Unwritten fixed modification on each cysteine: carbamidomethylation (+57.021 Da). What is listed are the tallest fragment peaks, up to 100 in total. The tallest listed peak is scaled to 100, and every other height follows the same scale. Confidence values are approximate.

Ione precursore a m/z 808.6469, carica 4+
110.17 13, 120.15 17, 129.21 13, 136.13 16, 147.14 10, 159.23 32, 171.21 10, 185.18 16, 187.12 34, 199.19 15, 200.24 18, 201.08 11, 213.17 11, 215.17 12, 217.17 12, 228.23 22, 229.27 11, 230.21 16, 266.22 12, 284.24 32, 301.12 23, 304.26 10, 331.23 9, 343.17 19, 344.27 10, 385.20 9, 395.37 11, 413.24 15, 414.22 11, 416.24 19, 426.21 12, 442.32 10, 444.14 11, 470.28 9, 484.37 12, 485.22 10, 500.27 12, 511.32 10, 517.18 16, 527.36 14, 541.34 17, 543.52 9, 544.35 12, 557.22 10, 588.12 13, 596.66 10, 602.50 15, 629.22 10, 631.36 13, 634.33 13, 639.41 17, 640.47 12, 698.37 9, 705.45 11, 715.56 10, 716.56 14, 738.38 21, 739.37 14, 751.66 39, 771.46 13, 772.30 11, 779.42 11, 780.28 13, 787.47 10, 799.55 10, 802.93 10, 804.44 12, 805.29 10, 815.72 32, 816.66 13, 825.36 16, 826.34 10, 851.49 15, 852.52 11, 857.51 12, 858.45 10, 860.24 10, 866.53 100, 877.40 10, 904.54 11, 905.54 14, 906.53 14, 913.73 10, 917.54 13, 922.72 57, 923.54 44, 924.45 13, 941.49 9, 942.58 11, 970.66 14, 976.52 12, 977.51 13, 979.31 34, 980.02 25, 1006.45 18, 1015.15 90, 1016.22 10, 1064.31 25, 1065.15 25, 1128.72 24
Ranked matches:
#1 DANDTGSTDVQVALLTAQIN[Deamidated]HLQGHFAEHK 0.50
#2 DANDTGSTDVQVALLTAQ[Deamidated]INHLQGHFAEHK 0.20
#3 DANDTGSTDVQVALLTAQINHLQ[Deamidated]GHFAEHK 0.20
The site of the modification is ambiguous.
Ions assigned (first sequence): y1 = 147.14, y2 = 284.24, y3 = 413.24, y4 = 484.37, y5 = 631.36, y7 = 825.36, y15^2+ = 866.53, y16^2+ = 922.72, y17^2+ = 979.31, y20^2+ = 1128.72, b2 = 187.12, b3 = 301.12, b4 = 416.24, b5 = 517.18, b9 = 877.40, b10 = 976.52, y2-18 = 266.22, a2 = 159.23, y18^2+ or b20^2+ = 1015.15, precursor-18^4+ = 804.44, imm. H = 110.17, imm. F = 120.15, y7 isotope = 826.34

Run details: Sample species: Salmonella phage SPN3US. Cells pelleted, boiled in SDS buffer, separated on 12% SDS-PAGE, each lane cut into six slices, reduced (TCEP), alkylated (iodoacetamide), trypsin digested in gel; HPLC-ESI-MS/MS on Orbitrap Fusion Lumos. Conditions of this sample: material: cells; medium: M9CA medium with glucose. Proteins were digested with trypsin. Which instrument? Orbitrap Fusion Lumos. The fragment scans are low resolution (about ±0.5 m/z).